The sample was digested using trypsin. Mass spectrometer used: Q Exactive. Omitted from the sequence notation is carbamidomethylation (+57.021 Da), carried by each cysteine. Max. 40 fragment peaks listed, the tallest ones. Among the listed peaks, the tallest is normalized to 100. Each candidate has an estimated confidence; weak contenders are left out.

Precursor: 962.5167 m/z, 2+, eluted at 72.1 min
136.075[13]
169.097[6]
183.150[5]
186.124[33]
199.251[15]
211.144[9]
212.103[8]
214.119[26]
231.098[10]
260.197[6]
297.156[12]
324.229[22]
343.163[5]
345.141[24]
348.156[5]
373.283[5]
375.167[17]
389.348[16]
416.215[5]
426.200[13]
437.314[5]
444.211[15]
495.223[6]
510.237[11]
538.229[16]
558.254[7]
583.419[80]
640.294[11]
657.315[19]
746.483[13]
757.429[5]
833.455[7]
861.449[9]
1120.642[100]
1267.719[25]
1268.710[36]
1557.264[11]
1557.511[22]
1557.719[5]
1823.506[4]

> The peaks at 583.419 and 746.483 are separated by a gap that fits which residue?
The residue mass of tyrosine (Y) is 163.063, which matches the gap of 163.064.

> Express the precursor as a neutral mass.
The value is 1923.019 Da, the product of (m/z − 1.00728) and 2.

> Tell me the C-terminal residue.
K = lysine.

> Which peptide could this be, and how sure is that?
NVTENVFPNYYPLLLK, 0.99

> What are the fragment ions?
imm Y: 136.08
internal-PL-CO: 183.15
a2: 186.12
internal-PL: 211.14
internal-PN: 212.10
b2: 214.12
internal-TE: 231.10
y2: 260.20
b3-H2O: 297.16
internal-PLL: 324.23
internal-ENV: 343.16
internal-TEN: 345.14
y3: 373.28
internal-PNY: 375.17
a4: 416.22
b4-H2O: 426.20
internal-PLLL: 437.31
b4: 444.21
internal-PNYY: 538.23
b5: 558.25
y5: 583.42
b6-NH3: 640.29
b6: 657.32
y6: 746.48
y9: 1120.64
y10: 1267.72

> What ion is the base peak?
m/z 1120.642 represents y9, namely the last 9 residues (PNYYPLLLK), charge 1+.

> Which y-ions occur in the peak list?
y2, y3, y5, y6, y9 and y10.